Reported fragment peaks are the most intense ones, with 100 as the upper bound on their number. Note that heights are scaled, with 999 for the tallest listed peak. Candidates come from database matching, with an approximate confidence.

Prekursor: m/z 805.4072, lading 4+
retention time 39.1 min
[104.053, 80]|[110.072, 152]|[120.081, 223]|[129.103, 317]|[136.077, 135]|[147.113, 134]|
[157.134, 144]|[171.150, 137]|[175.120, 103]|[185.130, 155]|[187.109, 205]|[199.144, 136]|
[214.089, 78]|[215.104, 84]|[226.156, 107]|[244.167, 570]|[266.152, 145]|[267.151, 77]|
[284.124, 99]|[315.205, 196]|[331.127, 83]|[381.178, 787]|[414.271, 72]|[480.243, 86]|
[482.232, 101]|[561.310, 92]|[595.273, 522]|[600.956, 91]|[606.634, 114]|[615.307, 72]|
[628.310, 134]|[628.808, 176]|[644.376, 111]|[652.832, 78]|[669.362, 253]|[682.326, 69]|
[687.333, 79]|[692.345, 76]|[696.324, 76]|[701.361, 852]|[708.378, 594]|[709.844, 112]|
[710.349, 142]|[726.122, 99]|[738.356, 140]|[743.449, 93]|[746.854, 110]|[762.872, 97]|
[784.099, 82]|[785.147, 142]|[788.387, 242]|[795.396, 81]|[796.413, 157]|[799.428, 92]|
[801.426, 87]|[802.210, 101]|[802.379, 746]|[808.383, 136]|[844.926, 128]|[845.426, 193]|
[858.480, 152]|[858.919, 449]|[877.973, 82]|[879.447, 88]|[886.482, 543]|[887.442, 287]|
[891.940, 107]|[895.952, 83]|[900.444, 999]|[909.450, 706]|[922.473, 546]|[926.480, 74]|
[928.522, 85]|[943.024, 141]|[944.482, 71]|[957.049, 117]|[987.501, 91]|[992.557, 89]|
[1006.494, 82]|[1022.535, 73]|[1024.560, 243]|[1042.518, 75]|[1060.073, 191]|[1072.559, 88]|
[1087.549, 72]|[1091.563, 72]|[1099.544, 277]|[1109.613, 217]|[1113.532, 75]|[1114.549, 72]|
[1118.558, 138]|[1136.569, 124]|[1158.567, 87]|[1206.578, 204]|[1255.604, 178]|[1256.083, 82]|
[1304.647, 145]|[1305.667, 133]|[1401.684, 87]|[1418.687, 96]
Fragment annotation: none
Best candidate: not identified

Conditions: Sample origin: Desulfofundulus sp. TPOSR. Conditions of this sample: strain: TPOSR (DSM 110707); genome: GCF_011393055.1; material: cells; treatment: lactate (20 mM) as electron donor; time: mid-exponential phase. For digestion, trypsin was used. Tandem mass spectra were obtained on Orbitrap Exploris 480 by means of HCD fragmentation.